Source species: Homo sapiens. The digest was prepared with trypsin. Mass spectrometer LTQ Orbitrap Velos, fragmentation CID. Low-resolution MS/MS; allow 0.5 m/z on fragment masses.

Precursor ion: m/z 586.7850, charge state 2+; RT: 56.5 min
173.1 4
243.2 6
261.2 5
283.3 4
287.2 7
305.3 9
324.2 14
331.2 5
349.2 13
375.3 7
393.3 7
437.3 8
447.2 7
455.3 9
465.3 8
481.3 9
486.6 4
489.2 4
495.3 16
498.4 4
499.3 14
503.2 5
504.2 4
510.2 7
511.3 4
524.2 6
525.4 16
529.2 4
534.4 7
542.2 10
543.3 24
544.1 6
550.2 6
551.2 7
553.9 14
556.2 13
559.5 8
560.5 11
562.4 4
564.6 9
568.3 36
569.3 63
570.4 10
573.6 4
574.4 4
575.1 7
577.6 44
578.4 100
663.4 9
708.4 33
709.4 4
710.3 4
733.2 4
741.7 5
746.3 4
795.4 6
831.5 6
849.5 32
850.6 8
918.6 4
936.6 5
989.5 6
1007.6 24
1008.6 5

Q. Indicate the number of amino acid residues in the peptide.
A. The peptide is 10 residues long.

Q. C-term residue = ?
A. The residue is phenylalanine (F).

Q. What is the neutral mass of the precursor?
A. Evaluating 2 × (m/z − 1.00728) gives 1171.555 Da.

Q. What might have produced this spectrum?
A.
1. IYTSPTWSAF [99%]

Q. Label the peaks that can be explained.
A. {"y3": 324.2, "y4": 510.2, "y6": 708.4, "y7": 795.4, "b4": 465.3, "b5": 562.4, "b6": 663.4, "b7": 849.5, "b8": 936.6, "b9": 1007.6, "b4-H2O": 447.2, "b7-H2O": 831.5, "b8-H2O": 918.6, "b9-H2O": 989.5, "a4": 437.3, "precursor-H2O^2": 577.6, "y6 13C": 709.4, "b7 13C": 850.6, "b9 13C": 1008.6}